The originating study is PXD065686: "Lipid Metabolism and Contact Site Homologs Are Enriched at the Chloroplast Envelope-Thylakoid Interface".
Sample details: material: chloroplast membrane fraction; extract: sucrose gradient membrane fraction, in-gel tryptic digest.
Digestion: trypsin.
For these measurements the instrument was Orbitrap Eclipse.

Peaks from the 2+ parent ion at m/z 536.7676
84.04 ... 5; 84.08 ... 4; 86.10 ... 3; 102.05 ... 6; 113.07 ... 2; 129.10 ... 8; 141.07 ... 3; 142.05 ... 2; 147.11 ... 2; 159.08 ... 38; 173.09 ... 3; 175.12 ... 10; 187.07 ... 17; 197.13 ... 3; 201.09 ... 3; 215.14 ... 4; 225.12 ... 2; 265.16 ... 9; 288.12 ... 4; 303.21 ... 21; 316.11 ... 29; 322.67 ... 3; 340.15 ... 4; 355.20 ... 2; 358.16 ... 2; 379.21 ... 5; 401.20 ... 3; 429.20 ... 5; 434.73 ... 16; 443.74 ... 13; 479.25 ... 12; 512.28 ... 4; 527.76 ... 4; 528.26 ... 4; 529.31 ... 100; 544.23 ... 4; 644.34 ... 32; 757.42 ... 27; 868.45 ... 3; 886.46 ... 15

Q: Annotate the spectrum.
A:
175.12  y1
303.21  y2
529.31  y4
265.16  y4 2+
644.34  y5
322.67  y5 2+
757.42  y6
379.21  y6 2+
886.46  y7
443.74  y7 2+
479.25  y8 2+
187.07  b2
316.11  b3
429.20  b4
544.23  b5
512.28  y4-NH3
868.45  y7-H2O
434.73  y7-H2O 2+
159.08  a2
288.12  a3
401.20  a4
527.76  precursor-H2O 2+
528.26  precursor-NH3 2+
173.09  int. AE-CO
201.09  int. AE
340.15  int. ELD-H2O
355.20  int. PEK
358.16  int. ELD
84.04  imm(E-H2O)
84.08  imm(K-NH3)
86.10  imm(L/I)
102.05  imm(E)

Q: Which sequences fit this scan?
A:
#1 N[Deamidated]AELDPEKR	99%

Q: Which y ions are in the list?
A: y1, y2, y4, y5, y6, y7 and y8.

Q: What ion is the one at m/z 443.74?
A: m/z 443.74 = y7 2+; the last 7 residues (ELDPEKR), charge 2+.

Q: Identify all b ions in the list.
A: b2, b3, b4 and b5.

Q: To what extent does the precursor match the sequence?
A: The calculated m/z is 536.7671, so the error is +0.9 ppm.